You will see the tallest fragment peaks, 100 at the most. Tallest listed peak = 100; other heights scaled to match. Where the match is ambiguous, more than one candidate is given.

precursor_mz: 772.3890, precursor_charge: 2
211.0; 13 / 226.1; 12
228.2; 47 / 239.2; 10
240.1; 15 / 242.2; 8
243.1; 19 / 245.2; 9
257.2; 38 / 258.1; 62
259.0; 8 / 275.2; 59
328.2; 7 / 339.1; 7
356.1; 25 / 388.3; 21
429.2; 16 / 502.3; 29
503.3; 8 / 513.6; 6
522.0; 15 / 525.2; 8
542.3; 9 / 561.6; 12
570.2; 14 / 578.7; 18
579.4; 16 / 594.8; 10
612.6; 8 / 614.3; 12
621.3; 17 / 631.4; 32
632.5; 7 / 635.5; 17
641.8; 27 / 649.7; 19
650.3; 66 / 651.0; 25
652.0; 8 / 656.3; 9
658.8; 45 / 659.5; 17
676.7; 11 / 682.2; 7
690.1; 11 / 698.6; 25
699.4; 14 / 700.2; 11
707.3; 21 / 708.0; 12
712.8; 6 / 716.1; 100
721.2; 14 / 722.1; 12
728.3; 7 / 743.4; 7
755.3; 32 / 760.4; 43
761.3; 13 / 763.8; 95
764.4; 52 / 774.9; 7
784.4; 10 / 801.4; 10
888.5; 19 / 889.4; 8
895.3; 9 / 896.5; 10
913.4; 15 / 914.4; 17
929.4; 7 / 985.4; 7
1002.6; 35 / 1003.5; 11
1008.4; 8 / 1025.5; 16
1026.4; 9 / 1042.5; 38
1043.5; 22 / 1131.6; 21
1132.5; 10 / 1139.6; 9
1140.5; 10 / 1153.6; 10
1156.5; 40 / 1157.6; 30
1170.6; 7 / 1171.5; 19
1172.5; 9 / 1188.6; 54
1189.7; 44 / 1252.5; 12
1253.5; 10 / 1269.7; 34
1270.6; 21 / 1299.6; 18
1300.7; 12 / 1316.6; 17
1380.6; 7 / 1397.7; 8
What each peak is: 211.0 -> b_2-NH3; 228.2 -> b_2; 257.2 -> y_2-H2O; 275.2 -> y_2; 328.2 -> a_3; 339.1 -> b_3-NH3; 356.1 -> b_3; 388.3 -> y_3; 502.3 -> y_4; 503.3 -> y_4 M+1; 525.2 -> b_5-NH3; 542.3 -> b_5; 594.8 -> y_10²⁺; 614.3 -> y_5-NH3; 631.4 -> y_5; 632.5 -> y_5 M+1; 635.5 -> b_11²⁺; 656.3 -> b_6; 658.8 -> y_11²⁺; 716.1 -> y_12²⁺; 743.4 -> y_6-NH3; 760.4 -> y_6; 761.3 -> y_6 M+1; 763.8 -> parent-H2O²⁺; 784.4 -> b_7; 888.5 -> y_7; 889.4 -> y_7 M+1; 896.5 -> b_8-NH3; 913.4 -> b_8; 985.4 -> y_8-NH3; 1002.6 -> y_8; 1003.5 -> y_8 M+1; 1025.5 -> b_9-NH3; 1026.4 -> b_9-NH3 M+1; 1042.5 -> b_9; 1043.5 -> b_9 M+1; 1131.6 -> y_9; 1132.5 -> y_9 M+1; 1139.6 -> b_10-NH3; 1156.5 -> b_10; 1157.6 -> b_10 M+1; 1170.6 -> y_10-H2O; 1171.5 -> y_10-NH3; 1172.5 -> y_10-NH3 M+1; 1188.6 -> y_10; 1189.7 -> y_10 M+1; 1252.5 -> b_11-NH3; 1253.5 -> b_11-NH3 M+1; 1269.7 -> b_11; 1270.6 -> b_11 M+1; 1299.6 -> y_11-NH3; 1300.7 -> y_11-NH3 M+1; 1316.6 -> y_11; 1380.6 -> b_12-NH3; 1397.7 -> b_12
Suggested sequence: LNQGENKEENIQK (confident)
Formula: C63H106N20O25 | Bond coverage: 12 of 12 | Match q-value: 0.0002 | Taxon: Arabidopsis thaliana

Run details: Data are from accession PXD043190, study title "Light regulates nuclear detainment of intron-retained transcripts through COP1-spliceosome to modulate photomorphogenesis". Species sampled: Arabidopsis thaliana. The sample: genotype: DCS6 overexpression (YFP tag); treatment: immunoprecipitation bait DCS6 (YFP tag). Peptides were produced with trypsin as the protease. Measured on Orbitrap Fusion (HCD). Fragments were measured at unit resolution, so match them within 0.5 m/z.